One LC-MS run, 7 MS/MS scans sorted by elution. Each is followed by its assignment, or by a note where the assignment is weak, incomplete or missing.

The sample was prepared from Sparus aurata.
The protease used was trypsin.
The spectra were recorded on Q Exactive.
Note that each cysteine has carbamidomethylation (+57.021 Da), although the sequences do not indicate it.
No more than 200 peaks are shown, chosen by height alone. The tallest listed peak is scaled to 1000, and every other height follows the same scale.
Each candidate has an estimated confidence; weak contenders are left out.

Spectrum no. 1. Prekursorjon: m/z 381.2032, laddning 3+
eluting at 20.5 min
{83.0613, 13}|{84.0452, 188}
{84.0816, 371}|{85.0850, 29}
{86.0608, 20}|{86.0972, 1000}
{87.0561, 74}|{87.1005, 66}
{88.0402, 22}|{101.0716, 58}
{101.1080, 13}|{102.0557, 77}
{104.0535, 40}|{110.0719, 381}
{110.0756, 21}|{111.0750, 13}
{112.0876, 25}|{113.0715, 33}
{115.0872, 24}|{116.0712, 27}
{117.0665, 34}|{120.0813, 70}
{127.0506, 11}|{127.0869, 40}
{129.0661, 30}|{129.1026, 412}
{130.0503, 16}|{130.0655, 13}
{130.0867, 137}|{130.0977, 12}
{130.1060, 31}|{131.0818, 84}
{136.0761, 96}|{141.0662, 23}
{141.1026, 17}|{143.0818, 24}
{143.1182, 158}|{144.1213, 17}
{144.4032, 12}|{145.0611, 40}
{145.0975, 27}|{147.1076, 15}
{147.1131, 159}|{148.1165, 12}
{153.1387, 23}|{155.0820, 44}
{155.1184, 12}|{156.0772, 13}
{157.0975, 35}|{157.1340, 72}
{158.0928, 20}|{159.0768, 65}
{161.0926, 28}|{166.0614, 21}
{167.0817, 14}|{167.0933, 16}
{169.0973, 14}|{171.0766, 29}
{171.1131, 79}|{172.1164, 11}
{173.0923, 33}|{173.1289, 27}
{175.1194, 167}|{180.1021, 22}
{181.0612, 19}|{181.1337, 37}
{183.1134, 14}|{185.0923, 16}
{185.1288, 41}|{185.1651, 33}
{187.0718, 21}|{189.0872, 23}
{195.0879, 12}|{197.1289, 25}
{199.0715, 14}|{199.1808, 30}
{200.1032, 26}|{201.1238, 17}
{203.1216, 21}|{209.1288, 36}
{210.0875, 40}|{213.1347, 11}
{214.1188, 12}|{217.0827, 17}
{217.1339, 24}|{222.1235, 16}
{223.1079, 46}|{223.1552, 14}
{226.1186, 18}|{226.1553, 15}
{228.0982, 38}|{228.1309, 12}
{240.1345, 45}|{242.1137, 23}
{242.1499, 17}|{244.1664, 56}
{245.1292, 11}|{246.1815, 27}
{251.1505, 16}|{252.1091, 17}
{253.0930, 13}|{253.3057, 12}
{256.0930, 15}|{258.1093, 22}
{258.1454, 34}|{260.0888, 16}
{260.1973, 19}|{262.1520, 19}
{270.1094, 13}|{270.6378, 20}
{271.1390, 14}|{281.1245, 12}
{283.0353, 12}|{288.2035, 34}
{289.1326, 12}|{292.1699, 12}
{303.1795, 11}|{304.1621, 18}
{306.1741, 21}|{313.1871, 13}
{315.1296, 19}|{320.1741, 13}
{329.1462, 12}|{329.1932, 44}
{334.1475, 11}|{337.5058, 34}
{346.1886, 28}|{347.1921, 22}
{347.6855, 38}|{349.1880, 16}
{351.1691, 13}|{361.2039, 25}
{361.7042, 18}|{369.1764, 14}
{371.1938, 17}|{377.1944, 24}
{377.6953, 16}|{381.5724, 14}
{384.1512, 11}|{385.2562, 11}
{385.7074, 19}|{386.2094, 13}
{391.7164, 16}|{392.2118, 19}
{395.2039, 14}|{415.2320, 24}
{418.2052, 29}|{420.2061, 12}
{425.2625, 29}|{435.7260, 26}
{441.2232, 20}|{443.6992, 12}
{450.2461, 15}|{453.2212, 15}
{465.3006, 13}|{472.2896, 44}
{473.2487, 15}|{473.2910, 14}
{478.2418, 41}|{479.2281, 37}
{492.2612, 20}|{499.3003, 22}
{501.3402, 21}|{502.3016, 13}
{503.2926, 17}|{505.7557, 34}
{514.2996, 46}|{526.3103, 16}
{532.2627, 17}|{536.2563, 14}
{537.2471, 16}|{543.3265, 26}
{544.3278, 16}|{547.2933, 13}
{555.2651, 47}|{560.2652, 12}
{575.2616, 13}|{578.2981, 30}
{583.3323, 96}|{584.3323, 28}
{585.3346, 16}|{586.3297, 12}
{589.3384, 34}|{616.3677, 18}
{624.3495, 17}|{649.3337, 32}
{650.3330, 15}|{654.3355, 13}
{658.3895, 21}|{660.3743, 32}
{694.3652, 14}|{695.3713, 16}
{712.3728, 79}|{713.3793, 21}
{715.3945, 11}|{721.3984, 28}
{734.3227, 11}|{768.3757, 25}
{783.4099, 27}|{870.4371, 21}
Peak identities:
| m/z | ion |
|---|---|
| 175.1194 | y1 +R |
| 288.2035 | y2 +L |
| 425.2625 | y3 +H |
| 213.1347 | y3^2 |
| 526.3103 | y4 +T |
| 583.3323 | y5 +G |
| 292.1699 | y5^2 |
| 712.3728 | y6 +E |
| 783.4099 | y7 +A |
| 392.2118 | y7^2 |
| 870.4371 | y8 +S |
| 435.7260 | y8^2 |
| 171.1131 | b2 +LG |
| 158.0928 | y1-NH3 |
| 694.3652 | y6-H2O |
| 347.6855 | y6-H2O^2 |
| 505.7557 | y10-H2O^2 |
| 143.1182 | a2 |
| 244.1664 | a3 |
| 258.1093 | int AEG |
| 84.0452 | imm. E-H2O |
| 86.0972 | imm. L/I |
| 102.0557 | imm. E |
| 110.0719 | imm. H |
| 112.0876 | imm. R-NH3 |
| 87.1005 | imm. L/I M+1 |
| 111.0750 | imm. H M+1 |
| 144.1213 | a2 M+1 |
| 172.1164 | b2 M+1 |
| 584.3323 | y5 M+1 |
| 585.3346 | y5 M+2 |
| 713.3793 | y6 M+1 |
Candidate: LGTSAEGTHLR - secure
Monoisotopic mass: 1140.5887 Da

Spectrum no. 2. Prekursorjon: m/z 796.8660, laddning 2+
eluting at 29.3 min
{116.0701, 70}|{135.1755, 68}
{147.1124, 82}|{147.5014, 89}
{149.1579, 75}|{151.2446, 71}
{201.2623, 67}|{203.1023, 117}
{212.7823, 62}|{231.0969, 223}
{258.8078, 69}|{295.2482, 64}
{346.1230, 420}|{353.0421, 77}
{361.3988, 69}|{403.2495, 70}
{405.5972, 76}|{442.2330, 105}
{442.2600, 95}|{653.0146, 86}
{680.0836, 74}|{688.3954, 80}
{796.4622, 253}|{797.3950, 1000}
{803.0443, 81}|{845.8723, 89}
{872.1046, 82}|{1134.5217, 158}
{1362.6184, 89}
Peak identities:
| m/z | ion |
|---|---|
| 147.1124 | y1 +K |
| 688.3954 | y6 |
| 1134.5217 | y10 |
| 231.0969 | b2 +TE |
| 346.1230 | b3 +D |
| 203.1023 | a2 |
Candidate: TEDLSDEDKLDNAK - probable
Monoisotopic mass: 1591.7213 Da

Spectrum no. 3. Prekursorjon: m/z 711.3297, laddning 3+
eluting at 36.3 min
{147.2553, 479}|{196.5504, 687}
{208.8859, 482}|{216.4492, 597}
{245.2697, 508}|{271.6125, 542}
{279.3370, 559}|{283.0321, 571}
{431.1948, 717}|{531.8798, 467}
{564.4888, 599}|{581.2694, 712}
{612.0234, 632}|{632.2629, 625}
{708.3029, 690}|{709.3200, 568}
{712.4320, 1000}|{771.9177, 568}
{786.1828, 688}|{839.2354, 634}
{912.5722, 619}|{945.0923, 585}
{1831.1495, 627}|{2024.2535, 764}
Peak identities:
| m/z | ion |
|---|---|
| 708.3029 | y6 |
| 581.2694 | b5 |
| 709.3200 | b6 +Q |
Candidate: HTDNLQTSVSNQVETDDTK - uncertain

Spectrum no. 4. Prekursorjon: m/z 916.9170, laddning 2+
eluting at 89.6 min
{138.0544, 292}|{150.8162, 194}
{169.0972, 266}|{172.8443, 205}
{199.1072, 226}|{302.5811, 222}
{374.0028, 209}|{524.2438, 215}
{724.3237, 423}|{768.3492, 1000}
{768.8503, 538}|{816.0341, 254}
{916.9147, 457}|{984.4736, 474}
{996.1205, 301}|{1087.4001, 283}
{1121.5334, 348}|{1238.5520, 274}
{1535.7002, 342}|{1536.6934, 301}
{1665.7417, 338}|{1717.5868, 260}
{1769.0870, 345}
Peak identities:
| m/z | ion |
|---|---|
| 524.2438 | y4 |
| 724.3237 | y6 +AE |
| 984.4736 | y8 +FI |
| 1121.5334 | y9 +H |
| 1535.7002 | y13 |
| 768.3492 | y13^2 |
| 169.0972 | b2 +AP |
| 916.9147 | precursor^2 |
| 768.8503 | y13^2 M+1 |
| 1536.6934 | y13 M+1 |
Candidate: APEPMGEHFIAESFDR - probable
Monoisotopic mass: 1831.8199 Da

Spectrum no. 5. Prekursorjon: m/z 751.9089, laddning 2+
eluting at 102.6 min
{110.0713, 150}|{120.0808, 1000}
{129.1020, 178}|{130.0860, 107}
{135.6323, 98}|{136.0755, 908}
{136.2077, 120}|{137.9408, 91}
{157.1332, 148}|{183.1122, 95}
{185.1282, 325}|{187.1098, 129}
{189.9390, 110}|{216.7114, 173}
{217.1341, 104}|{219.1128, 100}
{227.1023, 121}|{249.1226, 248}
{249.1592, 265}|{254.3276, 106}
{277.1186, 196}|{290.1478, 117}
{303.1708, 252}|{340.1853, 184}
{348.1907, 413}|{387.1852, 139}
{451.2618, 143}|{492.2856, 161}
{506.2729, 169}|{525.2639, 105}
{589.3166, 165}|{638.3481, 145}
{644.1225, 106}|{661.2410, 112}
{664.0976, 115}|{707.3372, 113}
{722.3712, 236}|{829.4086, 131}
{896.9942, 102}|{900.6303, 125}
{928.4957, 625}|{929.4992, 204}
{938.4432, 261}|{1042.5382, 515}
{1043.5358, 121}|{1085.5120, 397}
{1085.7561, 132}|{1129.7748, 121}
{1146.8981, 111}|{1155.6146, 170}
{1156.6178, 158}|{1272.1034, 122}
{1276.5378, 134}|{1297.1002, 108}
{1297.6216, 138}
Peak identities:
| m/z | ion |
|---|---|
| 589.3166 | y5 |
| 928.4957 | y8 +PEL |
| 1042.5382 | y9 +N |
| 1155.6146 | y10 +I |
| 185.1282 | b2 +IA |
| 348.1907 | b3 +Y |
| 129.1020 | y1-H2O |
| 130.0860 | y1-NH3 |
| 387.1852 | y3-H2O |
| 157.1332 | a2 |
| 340.1853 | int PEL |
| 136.0755 | imm. Y |
| 929.4992 | y8 M+1 |
| 1043.5358 | y9 M+1 |
| 1156.6178 | y10 M+1 |
Candidate: IAYINPELALEEK - probable
Monoisotopic mass: 1501.8028 Da
Probably co-isolated: AAFEFSETETMLK, charge 2, m/z 752.35; its peaks: b3 290.1478, y4 492.2856, y6 722.3712, y8 938.4432, y9 1085.5120

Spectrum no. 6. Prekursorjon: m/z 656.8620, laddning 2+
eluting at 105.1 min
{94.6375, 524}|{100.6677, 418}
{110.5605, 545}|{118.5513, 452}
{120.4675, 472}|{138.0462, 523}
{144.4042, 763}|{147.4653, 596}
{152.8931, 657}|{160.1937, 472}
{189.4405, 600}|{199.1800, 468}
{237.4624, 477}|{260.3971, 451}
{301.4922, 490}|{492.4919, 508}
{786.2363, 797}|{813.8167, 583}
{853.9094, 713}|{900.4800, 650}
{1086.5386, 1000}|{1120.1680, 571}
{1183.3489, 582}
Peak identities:
| m/z | ion |
|---|---|
| 900.4800 | y7 |
| 1086.5386 | y9 +GE |
| 199.1800 | a2 |
Candidate: LLGEAAFWLHR - uncertain

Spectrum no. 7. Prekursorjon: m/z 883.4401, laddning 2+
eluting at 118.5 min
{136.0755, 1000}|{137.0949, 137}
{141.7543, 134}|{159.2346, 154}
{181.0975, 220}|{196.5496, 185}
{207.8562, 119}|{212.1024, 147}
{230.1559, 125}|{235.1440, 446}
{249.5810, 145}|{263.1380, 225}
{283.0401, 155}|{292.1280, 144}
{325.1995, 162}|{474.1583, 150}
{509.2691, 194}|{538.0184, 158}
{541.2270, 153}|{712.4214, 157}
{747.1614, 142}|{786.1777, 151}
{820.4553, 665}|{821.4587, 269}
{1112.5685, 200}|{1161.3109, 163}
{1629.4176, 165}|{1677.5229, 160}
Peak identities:
| m/z | ion |
|---|---|
| 509.2691 | y4 |
| 820.4553 | y7 +PTL |
| 1112.5685 | y9 +YE |
| 263.1380 | b2 +VY |
| 541.2270 | b4 +YD |
| 235.1440 | a2 |
| 136.0755 | imm. Y |
| 821.4587 | y7 M+1 |
Candidate: VYYDIYEPTLSQFK - probable
Monoisotopic mass: 1764.8611 Da